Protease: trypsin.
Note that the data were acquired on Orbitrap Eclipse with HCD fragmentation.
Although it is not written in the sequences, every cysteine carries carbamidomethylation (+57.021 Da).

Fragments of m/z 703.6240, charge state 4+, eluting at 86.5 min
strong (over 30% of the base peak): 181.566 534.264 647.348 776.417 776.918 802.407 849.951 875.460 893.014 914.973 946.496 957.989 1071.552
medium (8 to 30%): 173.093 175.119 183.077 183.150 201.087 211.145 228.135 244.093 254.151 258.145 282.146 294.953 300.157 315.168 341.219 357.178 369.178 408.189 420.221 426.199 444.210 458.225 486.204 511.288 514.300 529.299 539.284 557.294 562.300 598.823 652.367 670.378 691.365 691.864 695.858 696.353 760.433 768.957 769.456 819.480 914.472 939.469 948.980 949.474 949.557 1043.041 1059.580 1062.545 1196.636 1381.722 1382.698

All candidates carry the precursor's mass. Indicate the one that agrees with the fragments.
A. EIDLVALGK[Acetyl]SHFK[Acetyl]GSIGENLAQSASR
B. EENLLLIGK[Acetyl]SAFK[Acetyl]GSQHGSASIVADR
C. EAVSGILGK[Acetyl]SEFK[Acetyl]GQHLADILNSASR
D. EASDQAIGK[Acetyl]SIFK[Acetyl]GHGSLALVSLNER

Candidate C, EAVSGILGK[Acetyl]SEFK[Acetyl]GQHLADILNSASR. How many b and y ions does each candidate match? 3 for A, 2 for B, 24 for C and 2 for D.

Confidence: 90%
Labelled peaks: 173.09 a2 | 175.12 y1 | 183.08 b2-H2O | 201.09 b2 | 228.14 int(GK[Acetyl]) | 258.15 int(K[Acetyl]S) | 282.15 b3-H2O | 300.16 b3 | 315.17 int(GK[Acetyl]S) | 341.22 int(LGK[Acetyl]) | 369.18 b4-H2O | 420.22 y4 | 426.20 b5-H2O | 444.21 b5 | 529.30 a6 | 534.26 y5 | 539.28 b15+++ | 557.29 b6 | 598.82 y11++ | 647.35 y6 | 652.37 b7-H2O | 670.38 b7 | 691.37 y13++ | 691.86 y13++ isotope | 760.43 y7 | 776.42 y14++ | 776.92 y14++ isotope | 849.95 y15++ | 875.46 y8 | 914.47 y16++ | 914.97 y16++ isotope | 946.50 y9 | 948.98 y17-H2O++ | 949.47 y17-NH3++ | 957.99 y17++ | 1043.04 y18++ | 1059.58 y10 | 1062.55 y19-H2O++ | 1071.55 y19++ | 1196.64 y11 | 1381.72 y13